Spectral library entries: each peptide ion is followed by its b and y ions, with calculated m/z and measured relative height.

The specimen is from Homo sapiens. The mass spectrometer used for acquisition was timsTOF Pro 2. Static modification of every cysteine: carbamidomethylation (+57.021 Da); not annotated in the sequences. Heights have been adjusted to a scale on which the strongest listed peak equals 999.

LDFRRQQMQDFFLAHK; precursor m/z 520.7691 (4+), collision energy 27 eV
284.172:462 [y2]
355.209:358 [y3]
439.232:175 [y7 2+]
468.293:665 [y4]
472.757:244 [b7 2+]
538.277:275 [b8 2+]
602.306:213 [b9 2+]
615.361:211 [y5]
659.820:677 [b10 2+]
733.354:999 [b11 2+]
762.430:225 [y6]
806.888:476 [b12 2+]
816.448:163 [b6]
877.457:187 [y7]
898.949:277 [b14 2+]

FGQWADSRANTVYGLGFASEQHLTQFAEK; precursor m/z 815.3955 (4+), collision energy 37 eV
510.238:543 [b9 2+]
519.235:241 [b4]
551.288:241 [y9 2+]
590.272:344 [b5]
617.784:395 [b11 2+]
622.320:328 [y5]
667.318:418 [b12 2+]
723.367:286 [y6]
768.378:308 [y13 2+]
796.889:366 [y14 2+]
881.942:385 [y16 2+]
948.432:315 [b8]
963.473:999 [y17 2+]
973.510:276 [y8]
1120.553:273 [y20 2+]
1230.611:241 [y10]
1234.560:247 [b11]
1333.628:32 [b12]
1370.670:170 [y25 2+]
1388.680:292 [y12]
1535.749:109 [y13]

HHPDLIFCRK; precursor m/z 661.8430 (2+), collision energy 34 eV
275.125:999 [b2]
463.245:107 [y3]
487.205:119 [b4]
600.289:109 [b5]
610.313:167 [y4]
713.373:231 [b6]
723.397:177 [y5]
836.481:126 [y6]
951.508:136 [y7]
1020.472:99 [b8]
1048.561:904 [y8]
1176.573:70 [b9]
1185.620:119 [y9]

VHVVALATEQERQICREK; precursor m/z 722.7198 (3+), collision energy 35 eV
237.135:340 [b2]
336.203:367 [b3]
506.309:340 [b5]
774.383:494 [y12 2+]
830.925:580 [y13 2+]
866.444:398 [y14 2+]
867.951:309 [b15 2+]
915.978:546 [y15 2+]
965.512:999 [y16 2+]
1034.042:512 [y17 2+]
1118.573:227 [y8]
1177.621:182 [b11]

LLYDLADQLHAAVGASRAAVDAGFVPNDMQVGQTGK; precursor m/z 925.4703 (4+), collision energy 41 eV
227.175:186 [b2]
295.169:348 [y6 2+]
305.182:190 [y3]
433.241:294 [y4]
490.262:132 [y5]
505.266:169 [b4]
539.253:190 [y10 2+]
587.780:999 [y11 2+]
589.330:149 [y6]
618.350:141 [b5]
627.330:102 [b11 2+]
637.314:419 [y12 2+]
662.848:201 [b12 2+]
689.387:143 [b6]
717.389:162 [y7]
804.414:19 [b7]
819.928:145 [b16 2+]
848.429:99 [y8]
897.979:175 [b17 2+]
932.472:130 [b8]
933.497:153 [b18 2+]
963.456:154 [y9]
969.016:229 [b19 2+]
1045.556:220 [b9]
1074.529:221 [y21 2+]
1076.063:145 [b21 2+]
1077.499:93 [y10]
1111.582:151 [b22 2+]
1138.558:17 [y23 2+]
1140.093:236 [b23 2+]
1174.552:547 [y11]
1213.627:374 [b24 2+]
1263.161:123 [b25 2+]
1273.620:87 [y12]

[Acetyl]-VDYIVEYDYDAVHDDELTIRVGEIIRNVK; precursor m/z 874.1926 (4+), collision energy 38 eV
420.177:845 [b3]
533.261:999 [b4]
632.329:604 [b5]
648.909:664 [y11 2+]
755.975:994 [y13 2+]
761.372:412 [b6]
1004.053:456 [y17 2+]
1027.626:192 [y9]
1089.105:555 [y19 2+]
1228.151:384 [y21 2+]
1285.664:702 [y22 2+]

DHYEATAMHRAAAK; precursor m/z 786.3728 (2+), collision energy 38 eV
253.093:937 [b2]
289.187:999 [y3]
416.156:681 [b3]
545.199:973 [b4]
616.236:769 [b5]
653.384:902 [y6]
784.425:628 [y7]
788.321:539 [b7]
855.462:787 [y8]
919.361:716 [b8]
1027.547:813 [y10]
1056.420:336 [b9]
1156.589:274 [y11]
1283.559:699 [b11]
1319.652:477 [y12]
1425.633:80 [b13]